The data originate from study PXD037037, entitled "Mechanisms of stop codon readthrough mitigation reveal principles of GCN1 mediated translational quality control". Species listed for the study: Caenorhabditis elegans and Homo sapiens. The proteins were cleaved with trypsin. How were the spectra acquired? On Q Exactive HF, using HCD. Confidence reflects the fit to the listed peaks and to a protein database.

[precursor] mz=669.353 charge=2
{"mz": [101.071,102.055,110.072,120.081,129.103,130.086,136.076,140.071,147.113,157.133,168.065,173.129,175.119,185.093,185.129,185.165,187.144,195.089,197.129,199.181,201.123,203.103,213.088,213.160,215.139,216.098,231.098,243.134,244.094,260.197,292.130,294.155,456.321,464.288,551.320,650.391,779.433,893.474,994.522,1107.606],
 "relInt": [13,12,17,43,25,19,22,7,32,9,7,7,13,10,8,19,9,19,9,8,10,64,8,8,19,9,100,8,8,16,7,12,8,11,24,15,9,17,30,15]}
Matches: {"TEITNEVSGFIK": "99%"}
PTMs: none
Calculated mass: 1336.6874 Da
Bonds covered: 9 of 11
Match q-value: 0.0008
Source protein: Elongation factor 1-alpha (eef-1A.1, P53013)
Observed mass: 1336.691 Da
Cleavage: one end was not made by the enzyme
Order not shown by the fragments: T1-E2, G9-F10
Fragment annotation:
102.055  imm(E)
120.081  imm(F)
129.103  y(1)-H2O
130.086  y(1)-NH3
147.113  y(1)
187.144  internal IT-CO
197.129  internal IT-H2O
203.103  a(2)
213.088  b(2)-H2O
215.139  internal IT
216.098  internal TN
231.098  b(2)
243.134  internal EI
244.094  internal NE
260.197  y(2)
292.130  internal SGF
464.288  y(4)
551.320  y(5)
650.391  y(6)
779.433  y(7)
893.474  y(8)
994.522  y(9)
1107.606  y(10)